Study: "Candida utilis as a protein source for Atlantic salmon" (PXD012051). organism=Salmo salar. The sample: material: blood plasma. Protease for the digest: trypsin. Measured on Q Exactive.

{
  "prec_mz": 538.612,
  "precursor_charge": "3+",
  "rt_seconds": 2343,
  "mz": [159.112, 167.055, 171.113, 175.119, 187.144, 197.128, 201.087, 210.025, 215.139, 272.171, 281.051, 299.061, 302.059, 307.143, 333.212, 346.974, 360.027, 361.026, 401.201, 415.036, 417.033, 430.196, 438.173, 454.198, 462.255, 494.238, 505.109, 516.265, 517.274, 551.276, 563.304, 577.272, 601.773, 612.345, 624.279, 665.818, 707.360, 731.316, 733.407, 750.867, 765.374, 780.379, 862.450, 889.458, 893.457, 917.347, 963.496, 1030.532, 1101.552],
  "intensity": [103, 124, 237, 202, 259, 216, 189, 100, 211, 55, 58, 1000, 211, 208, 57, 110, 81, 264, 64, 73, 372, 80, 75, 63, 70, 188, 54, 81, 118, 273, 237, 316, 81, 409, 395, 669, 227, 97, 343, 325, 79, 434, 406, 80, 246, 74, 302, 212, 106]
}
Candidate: IGIGGDAHIRPGYC(+57.02)K
Confidence: 99%
Also possible: none found
Modified residues: carbamidomethylation on C14
Molecular formula: C70H112N22O20S
Matched intensity: 30%
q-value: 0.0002
From protein: Complement component C9 (c9, A0A1S3LT49)
Residues: 391-405
Organism: Salmo salar
Neutral mass: 1612.814 Da
Termini: one end was not made by the enzyme
Ion assignments: 665.818 y12++; 780.379 y6+; 624.279 y5+; 750.867 y14++; 551.276 y9++; 893.457 y7+; 171.113 b2+; 1030.532 y8+; 307.143 y2+; 1101.552 y9+